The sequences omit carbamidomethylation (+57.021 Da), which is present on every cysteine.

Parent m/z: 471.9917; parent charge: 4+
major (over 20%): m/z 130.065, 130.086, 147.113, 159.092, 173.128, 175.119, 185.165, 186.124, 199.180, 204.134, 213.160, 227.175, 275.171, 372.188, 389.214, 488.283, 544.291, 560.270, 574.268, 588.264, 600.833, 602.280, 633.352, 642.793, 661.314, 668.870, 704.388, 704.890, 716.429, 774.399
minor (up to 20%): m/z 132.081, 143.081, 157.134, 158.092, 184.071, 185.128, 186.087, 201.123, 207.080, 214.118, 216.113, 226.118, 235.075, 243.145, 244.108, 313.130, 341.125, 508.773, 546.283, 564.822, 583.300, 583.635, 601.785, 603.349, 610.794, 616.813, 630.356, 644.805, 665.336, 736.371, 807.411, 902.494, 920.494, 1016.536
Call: M(+15.99)SGWAAHRIEEIVNAGK [firm]
Modified residues: oxidation on M1
Molecular formula: C81H129N25O25S
Theoretical neutral mass: 1883.9312 Da
Precursor mass error: +3.4 ppm
Share of listed intensity explained: 41%
Bonds covered: 11 of 16
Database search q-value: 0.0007
Protein: Citrate synthase (Cthe_3027, A3DJU4)
Protein positions: 418-434
Residues whose order the peaks leave open: M1-S2, G3-W4, R8-E11
What each peak is: 130.086 y1-NH3 | 147.113 y1 | 159.092 imm. W | 186.124 y2-H2O | 204.134 y2 | 207.080 a2 | 235.075 b2 | 275.171 y3 | 372.188 y4-NH3 | 389.214 y4 | 488.283 y5 | 564.822 y10^2+ | 633.352 y11^2+ | 642.793 b11^2+ | 668.870 y12^2+ | 704.388 y13^2+ | 704.890 y13^2+ iso1

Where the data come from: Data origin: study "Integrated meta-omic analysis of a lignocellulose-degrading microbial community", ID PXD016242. Sample conditions: organism: SEM1b microbial consortium (Ruminiclostridium thermocellum, Coprothermobacter proteolyticus, Methanothermobacter thermautotrophicus and others); material: cells from culture; medium: spruce cellulose medium; time: 23 h. Protease: trypsin. Instrument used: Q Exactive. Fragmentation used: HCD.